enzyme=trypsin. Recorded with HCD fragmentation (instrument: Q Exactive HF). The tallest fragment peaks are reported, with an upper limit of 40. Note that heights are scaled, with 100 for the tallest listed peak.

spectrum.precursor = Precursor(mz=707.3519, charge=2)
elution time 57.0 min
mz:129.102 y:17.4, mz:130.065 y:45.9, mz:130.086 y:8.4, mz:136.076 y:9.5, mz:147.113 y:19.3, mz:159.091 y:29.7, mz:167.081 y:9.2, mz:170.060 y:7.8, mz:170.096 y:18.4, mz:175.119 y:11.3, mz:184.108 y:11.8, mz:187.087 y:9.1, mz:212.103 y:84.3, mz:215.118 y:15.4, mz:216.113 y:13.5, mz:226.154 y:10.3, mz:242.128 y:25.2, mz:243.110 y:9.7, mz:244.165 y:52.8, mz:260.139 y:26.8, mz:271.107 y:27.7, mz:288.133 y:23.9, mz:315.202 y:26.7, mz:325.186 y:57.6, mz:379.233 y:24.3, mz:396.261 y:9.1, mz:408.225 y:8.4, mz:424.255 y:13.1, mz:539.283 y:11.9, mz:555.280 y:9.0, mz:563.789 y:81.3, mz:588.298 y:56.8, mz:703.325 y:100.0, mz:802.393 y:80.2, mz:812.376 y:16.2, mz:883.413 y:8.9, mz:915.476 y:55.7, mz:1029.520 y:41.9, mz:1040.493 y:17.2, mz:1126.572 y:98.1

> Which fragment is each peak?
y7 at 703.33, y11 at 1126.57, int(PN) at 212.10, y11++ at 563.79, y8 at 802.39, int(PNL) at 325.19, y6 at 588.30, y9 at 915.48, y2 at 244.17, y10 at 1029.52, immonium W at 159.09, a2 at 260.14, y3 at 315.20, b2 at 288.13, y1 at 147.11, y1-H2O at 129.10, int(PNLV) at 424.26, int(PNLVN[Deamidated]) at 539.28, int(PN-CO) at 184.11, y2-H2O at 226.15, y11-NH3++ at 555.28, y1-NH3 at 130.09

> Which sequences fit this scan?
WTPNLVN[Deamidated]GTDAPK [99%]

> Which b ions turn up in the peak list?
b2.

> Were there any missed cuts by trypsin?
No missed cleavages.